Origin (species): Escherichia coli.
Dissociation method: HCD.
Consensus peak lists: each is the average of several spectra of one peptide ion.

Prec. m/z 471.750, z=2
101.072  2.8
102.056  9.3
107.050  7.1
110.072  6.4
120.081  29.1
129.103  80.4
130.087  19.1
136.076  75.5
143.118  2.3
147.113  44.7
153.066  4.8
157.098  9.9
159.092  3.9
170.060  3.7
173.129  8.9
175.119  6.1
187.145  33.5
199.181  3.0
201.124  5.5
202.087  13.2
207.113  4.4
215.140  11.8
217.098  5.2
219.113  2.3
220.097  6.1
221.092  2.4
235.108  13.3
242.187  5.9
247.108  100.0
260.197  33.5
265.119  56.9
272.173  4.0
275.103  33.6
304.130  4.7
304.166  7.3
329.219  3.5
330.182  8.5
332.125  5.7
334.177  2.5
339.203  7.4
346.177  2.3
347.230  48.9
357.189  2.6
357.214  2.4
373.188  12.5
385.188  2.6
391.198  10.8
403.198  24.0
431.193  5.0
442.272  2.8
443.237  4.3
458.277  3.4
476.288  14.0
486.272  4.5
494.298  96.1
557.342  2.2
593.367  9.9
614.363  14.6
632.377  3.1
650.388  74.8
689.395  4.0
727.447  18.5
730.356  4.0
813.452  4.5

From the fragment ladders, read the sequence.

The neutral mass calculated from the precursor m/z 471.750 and charge 2+ is 941.485 Da.

Reading the y ions from the C-terminus, with water plus a proton (19.018) as the start:
y1 147.113: +128.095 = K
y2 260.197: +113.084 = L/I
y3 347.230: +87.033 = S
y4 494.298: +147.068 = F
y5 593.367: +99.069 = V
y6 650.388: +57.021 = G
y7 813.452: +163.064 = Y
MH+ exceeds the last y ion by 129.04, corresponding to E

Assigned peptide EYGVFSLK, theoretical mass 941.486 Da. These steps cannot tell L from I.

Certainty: confident
Annotation: y4 at 494.298; y1-H2O at 129.103; Y immonium at 136.076; y6 at 650.388; a2 at 265.119; y3 at 347.230; y1 at 147.113; b2-H2O at 275.103; y2 at 260.197; F immonium at 120.081; y1-NH3 at 130.087; y4-H2O at 476.288; int. FS at 235.108; int. GVFS at 391.198; int. GV at 157.098; y5 at 593.367; a1 at 102.056; int. SL-CO at 173.129; int. GVF at 304.166; y2-H2O at 242.187; b3-H2O at 332.125; int. SL at 201.124; int. FS-H2O at 217.098; b4-H2O at 431.193; y7 at 813.452; int. FS-CO at 207.113; y3-H2O at 329.219; y6-H2O at 632.377; int. VFS at 334.177; int. YG at 221.092